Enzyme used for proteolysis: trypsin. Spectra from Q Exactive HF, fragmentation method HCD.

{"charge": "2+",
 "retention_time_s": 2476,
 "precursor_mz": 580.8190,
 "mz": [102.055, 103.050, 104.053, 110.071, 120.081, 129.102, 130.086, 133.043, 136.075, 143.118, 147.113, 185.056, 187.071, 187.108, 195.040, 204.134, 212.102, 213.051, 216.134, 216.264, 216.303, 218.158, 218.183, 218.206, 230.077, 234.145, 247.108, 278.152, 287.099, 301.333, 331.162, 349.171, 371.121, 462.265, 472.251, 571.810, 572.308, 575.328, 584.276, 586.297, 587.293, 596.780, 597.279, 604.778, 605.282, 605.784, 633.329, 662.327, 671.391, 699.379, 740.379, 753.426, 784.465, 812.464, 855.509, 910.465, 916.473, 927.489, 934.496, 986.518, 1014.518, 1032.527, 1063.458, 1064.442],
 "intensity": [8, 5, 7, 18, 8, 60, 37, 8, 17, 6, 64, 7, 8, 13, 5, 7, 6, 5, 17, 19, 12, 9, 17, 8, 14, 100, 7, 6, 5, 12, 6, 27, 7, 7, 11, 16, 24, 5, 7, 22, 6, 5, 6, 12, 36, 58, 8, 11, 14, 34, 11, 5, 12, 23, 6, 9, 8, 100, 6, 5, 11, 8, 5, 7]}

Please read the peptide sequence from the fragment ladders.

The precursor appears at m/z 580.8190 with charge 2+; its neutral mass is 1159.623 Da.

Starting from water plus a proton (19.018), the y series reads from the C-terminus:
y1 147.113: +128.095 = K
y2 234.145: +87.032 = S
y3 349.171: +115.026 = D
Taking the last y ion from MH+ leaves 811.46 = a gap of unknown composition

b series, N-terminal end first, starting from the mass of a proton (1.007):
b(n) 472.251: +471.244 = a gap of unknown composition
b(n) 586.297: +114.046 = N
b(n) 699.379: +113.082 = L/I
b(n) 812.464: +113.085 = L/I
b(n) 927.489: +115.025 = D
b(n) 1014.518: +87.029 = S
Interval from the last b ion to the full peptide (MH+ less H2O): 128.10 = K

That gives <gap 471.244>NLLDSK; these steps do not settle the rest. Leu and Ile weigh the same, so both are written L.

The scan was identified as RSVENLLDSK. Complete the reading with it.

Gap 471.244 -> RSVE (471.244)
Peptide mass: 1159.620 Da (calculated).

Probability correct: 99%
Ions assigned:
* 102.055 = E immonium
* 129.102 = y1-H2O
* 130.086 = y1-NH3
* 147.113 = y1
* 187.108 = internal-SV
* 216.134 = y2-H2O
* 234.145 = y2
* 331.162 = y3-H2O
* 349.171 = y3
* 472.251 = b4
* 571.810 = p-H2O++
* 572.308 = p-NH3++
* 586.297 = b5
* 699.379 = b6
* 784.465 = a7
* 812.464 = b7
* 910.465 = b8-NH3
* 927.489 = b8
* 986.518 = y9-H2O
* 1014.518 = b9